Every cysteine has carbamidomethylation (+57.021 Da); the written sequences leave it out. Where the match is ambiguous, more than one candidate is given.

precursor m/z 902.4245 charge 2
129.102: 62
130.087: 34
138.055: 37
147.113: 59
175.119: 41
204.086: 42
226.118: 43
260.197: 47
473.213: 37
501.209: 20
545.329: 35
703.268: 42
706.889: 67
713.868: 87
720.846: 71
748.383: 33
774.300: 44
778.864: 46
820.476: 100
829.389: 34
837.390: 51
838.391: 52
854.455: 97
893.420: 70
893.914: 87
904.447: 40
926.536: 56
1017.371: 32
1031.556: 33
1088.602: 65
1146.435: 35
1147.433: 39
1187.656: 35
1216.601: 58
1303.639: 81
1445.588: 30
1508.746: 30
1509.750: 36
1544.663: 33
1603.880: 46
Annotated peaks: 147.113 y1, 260.197 y2, 545.329 y5, 1216.601 y12, 1303.639 y13, 720.846 y14²⁺, 501.209 b4, 703.268 b6, 774.300 b7, 1146.435 b11, 1445.588 b14, 1544.663 b15, 129.102 y1-H2O, 130.087 y1-NH3, 473.213 a4, 893.420 parent-H2O²⁺, 893.914 parent-NH3²⁺, 1147.433 b11 M+1
Shortlist: {"FTDHSDAGADELGEVIK": "99%"}
Molecular formula: C77H118N20O30
Theoretical neutral mass: 1802.8323 Da
Error: +1.2 ppm
Residues the ladder does not order: F1-D3, G8-E11, G13-E14

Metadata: The sample originates from Homo sapiens. Ions fragmented via HCD.